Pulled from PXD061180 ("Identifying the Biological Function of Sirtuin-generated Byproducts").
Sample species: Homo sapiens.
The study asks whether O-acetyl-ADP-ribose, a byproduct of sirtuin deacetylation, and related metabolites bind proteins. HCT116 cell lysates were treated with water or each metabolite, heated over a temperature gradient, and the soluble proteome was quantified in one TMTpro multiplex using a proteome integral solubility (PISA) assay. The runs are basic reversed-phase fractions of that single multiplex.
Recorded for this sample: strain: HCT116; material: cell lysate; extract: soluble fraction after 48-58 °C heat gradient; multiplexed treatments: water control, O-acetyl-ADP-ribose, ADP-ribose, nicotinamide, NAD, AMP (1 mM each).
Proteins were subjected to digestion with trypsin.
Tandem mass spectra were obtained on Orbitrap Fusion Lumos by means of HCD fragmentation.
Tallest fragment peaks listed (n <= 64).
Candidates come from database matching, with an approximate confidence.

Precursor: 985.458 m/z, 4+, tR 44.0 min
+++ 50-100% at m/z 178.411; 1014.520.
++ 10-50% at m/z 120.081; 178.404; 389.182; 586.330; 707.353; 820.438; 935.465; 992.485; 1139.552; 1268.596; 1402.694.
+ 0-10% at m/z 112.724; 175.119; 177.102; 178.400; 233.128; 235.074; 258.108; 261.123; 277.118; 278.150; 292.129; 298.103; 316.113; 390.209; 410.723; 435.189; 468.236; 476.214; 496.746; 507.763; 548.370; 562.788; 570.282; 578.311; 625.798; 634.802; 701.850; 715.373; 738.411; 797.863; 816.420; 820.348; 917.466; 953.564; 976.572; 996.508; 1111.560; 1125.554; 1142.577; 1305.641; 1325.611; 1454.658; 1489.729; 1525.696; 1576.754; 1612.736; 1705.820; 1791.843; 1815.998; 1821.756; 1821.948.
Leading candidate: [TMTpro]-SGEELDGFEGEASSTSM[Oxidation]ISGASSPYQPTTEPVSQR (0.99)
Molecular formula: C158[13C]7H257N41[15N]2O66S | Cleavages seen: 24 of 34 | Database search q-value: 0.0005 | Protein match: CKLF-like MARVEL transmembrane domain-containing protein 4 (CMTM4, Q8IZR5) | Observed mass: 3937.803 Da | Order not shown by the fragments: S1-E3, S14-I18, S19-A21, P31-V32, S33-Q34
Assignments:
y1	175.119
y3	390.209
y5	586.330
y6	715.373
y7	816.420
y8	917.466
y9	1014.520
y9^2+	507.763
y10	1142.577
y11	1305.641
y12	1402.694
y12^2+	701.850
y13	1489.729
y14	1576.754
y17	1791.843
b3	578.311
b4	707.353
b5	820.438
b6	935.465
b7	992.485
b8	1139.552
b9	1268.596
b10	1325.611
b11	1454.658
b12	1525.696
b13	1612.736
y9-18	996.508
y10-17	1125.554
y10-18^2+	562.788
a8	1111.560
int. PY-28	233.128
int. SM[Oxidation]	235.074
int. GEA	258.108
int. PY	261.123
int. FE	277.118
int. YQ	292.129
int. GEE-18	298.103
int. GEE	316.113
int. PYQ	389.182
int. SM[Oxidation]IS	435.189
int. SPYQ	476.214
imm. F	120.081